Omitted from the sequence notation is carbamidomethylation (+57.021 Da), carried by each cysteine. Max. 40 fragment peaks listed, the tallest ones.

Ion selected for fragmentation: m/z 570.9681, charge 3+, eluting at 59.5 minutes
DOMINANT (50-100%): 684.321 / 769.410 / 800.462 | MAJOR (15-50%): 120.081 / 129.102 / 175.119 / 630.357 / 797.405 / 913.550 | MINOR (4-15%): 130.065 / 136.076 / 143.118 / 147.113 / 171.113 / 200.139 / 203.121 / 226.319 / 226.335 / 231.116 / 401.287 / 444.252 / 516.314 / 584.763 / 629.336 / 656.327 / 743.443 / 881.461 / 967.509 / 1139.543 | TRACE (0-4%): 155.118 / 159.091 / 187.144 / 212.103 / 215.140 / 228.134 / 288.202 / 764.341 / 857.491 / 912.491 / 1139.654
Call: VMLPNSPETLGQATPR, 0.90
Elemental formula: C73H123N21O24S
Theoretical neutral mass: 1709.8771 Da
Share of listed intensity explained: 14%
Cleavages seen: 4 of 15
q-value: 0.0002
From protein: Elongation factor 1-delta (Eef1d, A0A8I6GJH3)
Residues: 441-456
Protein's organism: Rattus norvegicus
Neutral mass: 1709.882 Da
Fragment assignments:
y1 175.119
y4 444.252
y6 629.336
b2 231.116
y15-H2O++ 797.405
a2 203.121

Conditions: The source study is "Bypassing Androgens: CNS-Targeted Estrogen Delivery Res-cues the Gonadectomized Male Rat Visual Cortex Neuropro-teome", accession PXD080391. This sample is of Rattus norvegicus origin. Recorded for this sample: strain: Brown Norway; material: visual cortex. Peptides were generated by digestion with trypsin. Instrument used: Orbitrap Exploris 480.